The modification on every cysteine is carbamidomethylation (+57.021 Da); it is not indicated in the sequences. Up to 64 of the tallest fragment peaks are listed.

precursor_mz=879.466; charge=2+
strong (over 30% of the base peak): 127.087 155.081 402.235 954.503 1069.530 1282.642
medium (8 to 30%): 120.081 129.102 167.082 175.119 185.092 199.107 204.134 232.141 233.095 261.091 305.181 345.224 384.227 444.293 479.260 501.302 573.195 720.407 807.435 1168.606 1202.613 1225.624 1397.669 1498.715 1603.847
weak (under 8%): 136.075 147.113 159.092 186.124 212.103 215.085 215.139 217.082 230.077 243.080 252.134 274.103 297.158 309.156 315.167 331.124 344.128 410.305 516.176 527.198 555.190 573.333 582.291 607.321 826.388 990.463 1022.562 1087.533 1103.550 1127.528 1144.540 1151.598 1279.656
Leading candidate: GPPGGLQEFNFIVPTGK
Conf.: 0.99
Modified residues: none | Elemental formula: C82H124N20O23 | Calculated mass: 1756.9148 Da | Neutral mass: 1756.917 Da
Assigned peaks: 120.081 F immonium | 127.087 a2 | 129.102 y1-H2O | 147.113 y1 | 155.081 b2 | 186.124 y2-H2O | 199.107 int(PT) | 204.134 y2 | 212.103 int(PGG) | 252.134 b3 | 305.181 y3 | 309.156 b4 | 384.227 y4-H2O | 402.235 y4 | 479.260 b6 | 501.302 y5 | 582.291 int(PGGLQE) | 607.321 b7 | 1022.562 y9 | 1144.540 b11 | 1279.656 y11 | 1603.847 y15

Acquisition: Source species: Homo sapiens. Experimental condition: material: liver tissue; method: LC-MS/MS, Q Exactive HF. Peptide fragmentation: HCD.